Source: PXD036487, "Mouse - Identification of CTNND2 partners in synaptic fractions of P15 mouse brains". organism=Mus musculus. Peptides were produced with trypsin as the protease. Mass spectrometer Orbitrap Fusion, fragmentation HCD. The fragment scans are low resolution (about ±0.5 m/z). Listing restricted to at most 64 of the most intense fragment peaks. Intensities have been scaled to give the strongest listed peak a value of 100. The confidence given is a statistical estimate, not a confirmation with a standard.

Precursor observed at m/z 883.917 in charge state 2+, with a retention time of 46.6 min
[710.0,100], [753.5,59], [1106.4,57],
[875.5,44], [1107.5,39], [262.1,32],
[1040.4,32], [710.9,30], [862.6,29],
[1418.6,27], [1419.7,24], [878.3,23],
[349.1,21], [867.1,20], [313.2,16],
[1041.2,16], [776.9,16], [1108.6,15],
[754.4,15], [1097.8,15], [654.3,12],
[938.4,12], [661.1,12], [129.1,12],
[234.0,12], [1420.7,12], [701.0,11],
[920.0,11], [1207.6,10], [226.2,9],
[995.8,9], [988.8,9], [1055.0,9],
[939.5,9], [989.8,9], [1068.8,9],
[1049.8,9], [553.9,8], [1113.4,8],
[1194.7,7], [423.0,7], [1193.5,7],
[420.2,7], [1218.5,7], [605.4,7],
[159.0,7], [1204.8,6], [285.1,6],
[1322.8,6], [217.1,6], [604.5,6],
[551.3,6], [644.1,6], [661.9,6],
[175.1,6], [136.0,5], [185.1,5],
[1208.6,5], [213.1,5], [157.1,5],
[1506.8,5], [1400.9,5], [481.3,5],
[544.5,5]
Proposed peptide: NFSPNTPAHFSFASSR - secure, 99%
Mods: none
Formula: C79H111N23O24
Matched intensity: 46%
Source protein: Microtubule-associated serine/threonine-protein kinase 1 (Mast1, Q9R1L5)
Residues: 67-82
Peaks accounted for:
[710.0,100] (y13²⁺ or b13²⁺), [753.5,59] (y14²⁺ or b14²⁺), [1106.4,57] (y10),
[875.5,44] (?), [1107.5,39] (y10 iso1), [262.1,32] (y2 or b2),
[1040.4,32] (?), [710.9,30] (?), [862.6,29] (?),
[1418.6,27] (y13 or b13), [1419.7,24] (?), [878.3,23] (?),
[349.1,21] (y3 or b3), [867.1,20] (?), [313.2,16] (?),
[1041.2,16] (?), [776.9,16] (?), [1108.6,15] (?),
[754.4,15] (?), [1097.8,15] (?), [654.3,12] (y6),
[938.4,12] (y8), [661.1,12] (?), [129.1,12] (?),
[234.0,12] (a2), [1420.7,12] (?), [701.0,11] (y13-H2O²⁺ or b13-H2O²⁺),
[920.0,11] (?), [1207.6,10] (y11), [226.2,9] (?),
[995.8,9] (?), [988.8,9] (?), [1055.0,9] (?),
[939.5,9] (y8 iso1), [989.8,9] (?), [1068.8,9] (?),
[1049.8,9] (?), [553.9,8] (y10²⁺), [1113.4,8] (b10),
[1194.7,7] (?), [423.0,7] (?), [1193.5,7] (?),
[420.2,7] (y4), [1218.5,7] (?), [605.4,7] (?),
[159.0,7] (?), [1204.8,6] (?), [285.1,6] (?),
[1322.8,6] (?), [217.1,6] (?), [604.5,6] (y11²⁺),
[551.3,6] (?), [644.1,6] (b6-NH3), [661.9,6] (?),
[175.1,6] (y1), [136.0,5] (?), [185.1,5] (?),
[1208.6,5] (y11 iso1), [213.1,5] (?), [157.1,5] (y1-H2O),
[1506.8,5] (?), [1400.9,5] (?), [481.3,5] (?),
[544.5,5] (?)